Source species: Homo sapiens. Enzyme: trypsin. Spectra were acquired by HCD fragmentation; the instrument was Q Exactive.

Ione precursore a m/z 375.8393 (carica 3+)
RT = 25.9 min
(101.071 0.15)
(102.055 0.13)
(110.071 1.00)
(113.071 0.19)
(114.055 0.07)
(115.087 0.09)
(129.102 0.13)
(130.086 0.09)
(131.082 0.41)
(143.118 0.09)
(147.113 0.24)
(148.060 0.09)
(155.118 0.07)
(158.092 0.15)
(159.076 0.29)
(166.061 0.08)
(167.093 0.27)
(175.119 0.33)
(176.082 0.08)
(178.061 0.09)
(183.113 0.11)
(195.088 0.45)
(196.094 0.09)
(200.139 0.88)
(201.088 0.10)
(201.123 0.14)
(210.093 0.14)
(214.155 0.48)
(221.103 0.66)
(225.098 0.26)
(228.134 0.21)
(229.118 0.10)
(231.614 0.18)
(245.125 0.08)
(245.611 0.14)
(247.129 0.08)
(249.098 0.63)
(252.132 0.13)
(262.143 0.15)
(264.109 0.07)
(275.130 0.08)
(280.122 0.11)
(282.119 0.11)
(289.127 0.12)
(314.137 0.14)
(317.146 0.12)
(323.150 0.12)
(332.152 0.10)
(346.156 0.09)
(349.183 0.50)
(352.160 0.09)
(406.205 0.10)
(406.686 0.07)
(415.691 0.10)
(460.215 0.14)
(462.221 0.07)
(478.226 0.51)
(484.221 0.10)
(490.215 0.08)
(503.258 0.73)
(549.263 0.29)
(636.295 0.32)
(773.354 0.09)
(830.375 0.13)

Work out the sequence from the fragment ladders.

Precursor m/z 375.8393, charge 3+, neutral mass 1124.496 Da.

Series: y; read from: C-terminus; start: water plus a proton (19.018):
y1 175.119: +156.101 = R
y3 349.183: +174.064 = maybe S + S
y4 478.226: +129.043 = E
y5 549.263: +71.037 = A
y6 636.295: +87.032 = S
y7 773.354: +137.059 = H
y8 830.375: +57.021 = G
Subtracting the last y ion from MH+: 295.13 = a gap, not read here

b ladder, starting at 1.007 for a proton, read from the N-terminus:
b2 159.076: +158.069 = a gap, perhaps A + S, or G + T
b ion 490.215: +331.139 = a gap, not read here

The complement of y 830.375 lies 137.06 from b 159.076: H

Partial sequence: <gap 158.069>HGHSAE<gap 174.064>R.

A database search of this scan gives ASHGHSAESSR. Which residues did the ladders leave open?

- AS: calculated 158.069, observed 158.069
- SS: calculated 174.064, observed 174.064
Total: 1124.496 Da calculated, 1124.496 Da from the precursor.

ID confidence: confident
Interpreted peaks: {"immonium H": 110.071, "y4": 478.226, "y3": 349.183, "a2": 131.082, "y1": 175.119, "y6": 636.295, "y5": 549.263, "b2": 159.076, "y1-NH3": 158.092, "y4-H2O": 460.215, "b5++": 245.611, "y8": 830.375, "immonium E": 102.055, "b6++": 289.127, "y9+++": 323.150, "int SHG": 282.119, "b6-H2O++": 280.122, "y8++": 415.691, "y9++": 484.221, "y10+++": 352.160, "y7": 773.354, "y2-NH3": 245.125, "b5": 490.215, "int SHG-H2O": 264.109, "a5": 462.221, "y8-H2O++": 406.686}